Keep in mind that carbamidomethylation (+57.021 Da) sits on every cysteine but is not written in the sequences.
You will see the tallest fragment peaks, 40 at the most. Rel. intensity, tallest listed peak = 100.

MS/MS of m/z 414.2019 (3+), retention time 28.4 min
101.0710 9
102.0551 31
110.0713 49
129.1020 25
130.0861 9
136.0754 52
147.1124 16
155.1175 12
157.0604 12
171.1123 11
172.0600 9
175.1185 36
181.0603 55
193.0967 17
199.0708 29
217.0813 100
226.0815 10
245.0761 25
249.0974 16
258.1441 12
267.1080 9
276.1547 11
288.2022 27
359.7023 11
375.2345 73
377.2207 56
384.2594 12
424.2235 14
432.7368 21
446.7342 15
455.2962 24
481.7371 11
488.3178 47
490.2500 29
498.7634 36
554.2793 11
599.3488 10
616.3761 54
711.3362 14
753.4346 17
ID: DENEHQLSLR
Confidence: firm
Close rivals: none found
Formula: C50H81N17O20
Precursor error: -0.4 ppm
Protein's organism: Homo sapiens
Fragment assignments:
101.0710 9 immonium Q
102.0551 31 immonium E
110.0713 49 immonium H
129.1020 25 none
130.0861 9 none
136.0754 52 none
147.1124 16 none
155.1175 12 none
157.0604 12 none
171.1123 11 none
172.0600 9 none
175.1185 36 y1
181.0603 55 none
193.0967 17 none
199.0708 29 none
217.0813 100 a2
226.0815 10 none
245.0761 25 b2
249.0974 16 internal-EH-H2O
258.1441 12 none
267.1080 9 internal-EH
276.1547 11 none
288.2022 27 y2
359.7023 11 none
375.2345 73 y3
377.2207 56 y6^2
384.2594 12 none
424.2235 14 none
432.7368 21 y7-H2O^2
446.7342 15 none
455.2962 24 none
481.7371 11 none
488.3178 47 y4
490.2500 29 y8-NH3^2
498.7634 36 y8^2
554.2793 11 y9-H2O^2
599.3488 10 y5-NH3
616.3761 54 y5
711.3362 14 none
753.4346 17 y6

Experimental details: Species: Homo sapiens. Fragmentation method: HCD.